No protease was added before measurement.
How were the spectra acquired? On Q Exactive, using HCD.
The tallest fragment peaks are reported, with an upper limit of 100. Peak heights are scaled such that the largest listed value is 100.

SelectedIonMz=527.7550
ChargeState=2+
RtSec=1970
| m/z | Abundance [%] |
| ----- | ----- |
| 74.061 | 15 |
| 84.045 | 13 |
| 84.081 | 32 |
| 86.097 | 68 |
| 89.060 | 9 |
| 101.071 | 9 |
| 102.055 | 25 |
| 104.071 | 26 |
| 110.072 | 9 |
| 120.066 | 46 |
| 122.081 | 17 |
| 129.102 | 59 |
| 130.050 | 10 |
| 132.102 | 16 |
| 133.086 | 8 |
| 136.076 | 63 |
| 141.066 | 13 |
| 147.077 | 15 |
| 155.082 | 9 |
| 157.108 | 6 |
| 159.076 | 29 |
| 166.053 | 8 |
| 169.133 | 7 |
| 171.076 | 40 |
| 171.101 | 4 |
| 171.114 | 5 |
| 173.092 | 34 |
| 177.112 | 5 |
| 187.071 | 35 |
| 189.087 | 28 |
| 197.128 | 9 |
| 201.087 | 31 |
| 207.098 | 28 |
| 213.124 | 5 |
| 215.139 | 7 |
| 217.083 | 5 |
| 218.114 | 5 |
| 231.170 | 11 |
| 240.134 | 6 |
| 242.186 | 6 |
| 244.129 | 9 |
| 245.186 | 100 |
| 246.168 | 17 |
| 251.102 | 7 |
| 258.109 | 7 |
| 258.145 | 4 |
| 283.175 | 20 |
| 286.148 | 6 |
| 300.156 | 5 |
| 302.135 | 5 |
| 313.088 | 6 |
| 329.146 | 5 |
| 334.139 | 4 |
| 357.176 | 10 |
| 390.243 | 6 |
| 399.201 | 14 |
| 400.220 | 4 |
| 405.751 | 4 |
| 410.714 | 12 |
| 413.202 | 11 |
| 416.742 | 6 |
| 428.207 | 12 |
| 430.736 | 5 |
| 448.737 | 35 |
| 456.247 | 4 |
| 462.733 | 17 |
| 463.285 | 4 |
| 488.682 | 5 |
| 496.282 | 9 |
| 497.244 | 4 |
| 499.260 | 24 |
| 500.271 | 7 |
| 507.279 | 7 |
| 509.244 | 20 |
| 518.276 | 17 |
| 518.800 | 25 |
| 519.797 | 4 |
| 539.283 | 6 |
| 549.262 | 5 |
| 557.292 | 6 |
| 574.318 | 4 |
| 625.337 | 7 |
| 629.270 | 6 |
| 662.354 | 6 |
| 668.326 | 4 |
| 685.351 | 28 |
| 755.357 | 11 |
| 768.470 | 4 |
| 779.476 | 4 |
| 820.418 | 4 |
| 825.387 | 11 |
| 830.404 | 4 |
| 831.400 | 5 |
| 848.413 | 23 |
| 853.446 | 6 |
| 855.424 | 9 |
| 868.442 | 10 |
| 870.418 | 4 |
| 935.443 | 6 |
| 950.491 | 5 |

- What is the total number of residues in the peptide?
  Its length is 9 residues.

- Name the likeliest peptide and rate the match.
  {"GELKEQYST": "99%"}

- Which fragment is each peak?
  imm T	74.061
imm E-H2O	84.045
imm K-NH3	84.081
imm L/I	86.097
imm Q	101.071
y1-H2O+	102.055
y1+	120.066
imm Y	136.076
a2+	159.076
b2+	187.071
y2-H2O+	189.087
y2+	207.098
b3+	300.156
internal ELKE	500.271
b5-H2O+	539.283
internal KEQY	549.262
b5+	557.292
b6-NH3+	668.326
b6+	685.351
y6+	755.357
a7+	820.418
b7-H2O+	830.404
b7+	848.413
y7+	868.442
b8+	935.443

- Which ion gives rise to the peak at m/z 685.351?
  m/z 685.351 is identified as b6+, representing the first 6 residues (GELKEQ), charge 1+.